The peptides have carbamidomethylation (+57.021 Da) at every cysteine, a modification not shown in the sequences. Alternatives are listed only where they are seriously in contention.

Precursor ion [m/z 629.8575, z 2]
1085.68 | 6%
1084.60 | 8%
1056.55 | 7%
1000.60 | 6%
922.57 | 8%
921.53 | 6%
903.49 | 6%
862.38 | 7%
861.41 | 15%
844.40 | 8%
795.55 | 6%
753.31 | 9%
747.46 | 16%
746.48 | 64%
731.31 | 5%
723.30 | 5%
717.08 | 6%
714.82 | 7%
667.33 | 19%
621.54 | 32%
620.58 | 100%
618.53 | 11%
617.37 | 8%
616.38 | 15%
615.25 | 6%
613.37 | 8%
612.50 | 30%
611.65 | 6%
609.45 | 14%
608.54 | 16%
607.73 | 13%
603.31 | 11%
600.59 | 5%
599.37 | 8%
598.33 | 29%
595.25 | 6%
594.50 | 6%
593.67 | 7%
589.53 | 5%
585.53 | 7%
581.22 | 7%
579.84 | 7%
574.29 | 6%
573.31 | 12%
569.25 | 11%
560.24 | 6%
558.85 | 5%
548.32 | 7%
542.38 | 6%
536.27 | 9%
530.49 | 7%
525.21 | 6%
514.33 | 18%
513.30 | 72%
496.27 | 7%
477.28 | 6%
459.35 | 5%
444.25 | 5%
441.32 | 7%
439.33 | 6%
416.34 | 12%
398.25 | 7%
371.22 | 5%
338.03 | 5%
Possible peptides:
#1 AAVRDIPPTYR, fair, 75%
#2 AAVRDLPPTYR, speculative, 20%
Measured neutral mass: 1257.700 Da
Matched peaks for the leading candidate: 398.25 b(4); 439.33 y(3); 496.27 b(5)-NH3; 513.30 b(5); 514.33 b(5) M+1; 536.27 y(4); 558.85 y(9)^2; 615.25 y(5)-H2O; 616.38 y(5)-NH3; 617.37 y(5)-NH3 M+1; 620.58 prec-H2O^2; 746.48 y(6); 747.46 y(6) M+1; 844.40 y(7)-NH3; 861.41 y(7); 862.38 y(7) M+1; 903.49 b(9)-H2O; 921.53 b(9); 1000.60 y(8)-NH3; 1084.60 b(10); 1085.68 b(10) M+1

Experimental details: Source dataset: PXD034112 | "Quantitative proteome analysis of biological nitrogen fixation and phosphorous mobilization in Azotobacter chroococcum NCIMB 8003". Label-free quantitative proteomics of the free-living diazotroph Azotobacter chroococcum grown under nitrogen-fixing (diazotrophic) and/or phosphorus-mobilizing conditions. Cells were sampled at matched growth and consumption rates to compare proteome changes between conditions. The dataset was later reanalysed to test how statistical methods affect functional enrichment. Recorded for this sample: organism: Azotobacter chroococcum; strain: NCIMB 8003; material: cells. The peptides result from digestion with trypsin. Recorded with CID fragmentation (instrument: Orbitrap Fusion). Fragment m/z values are accurate only to about 0.5.